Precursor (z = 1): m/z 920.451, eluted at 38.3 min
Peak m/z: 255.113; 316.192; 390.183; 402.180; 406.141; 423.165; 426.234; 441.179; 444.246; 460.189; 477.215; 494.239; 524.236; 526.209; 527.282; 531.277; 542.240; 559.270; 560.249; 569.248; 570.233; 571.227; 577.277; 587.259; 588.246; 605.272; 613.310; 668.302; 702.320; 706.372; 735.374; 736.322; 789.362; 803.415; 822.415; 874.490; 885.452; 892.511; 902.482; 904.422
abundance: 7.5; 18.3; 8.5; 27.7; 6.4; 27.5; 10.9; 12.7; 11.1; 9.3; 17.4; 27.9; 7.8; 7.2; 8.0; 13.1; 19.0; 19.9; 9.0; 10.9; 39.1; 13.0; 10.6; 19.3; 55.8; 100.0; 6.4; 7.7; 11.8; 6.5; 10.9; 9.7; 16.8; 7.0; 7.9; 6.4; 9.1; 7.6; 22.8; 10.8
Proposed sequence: GQGFSQPSL (almost certain, 99%)
Modified residues: none
Matched intensity: 48%
Cleavages seen: 6 of 8
Source protein: Prolyl endopeptidase-like (PREPL, Q4J6C6)
Location: 544-552
Organism: Homo sapiens
Order not shown by the fragments: G1-Q2, G3-F4
Fragment assignments: b6 605.272; b6-NH3 588.246; b6-H2O 587.259; y3 316.192; b5 477.215; b8 789.362; y5 531.277; b7 702.320; y4 444.246; y7 735.374; y4-H2O 426.234; a6 577.277; b5-NH3 460.189; b4 390.183

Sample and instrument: The sample is from Homo sapiens. Conditions of this sample: material: pancreatic islets; clinical group: non-diabetic donor; treatment: none (untreated); extract: HLA class I-bound peptides (W6/32 immunoprecipitation). Prep note: protease digestion skipped. Instrument: timsTOF SCP.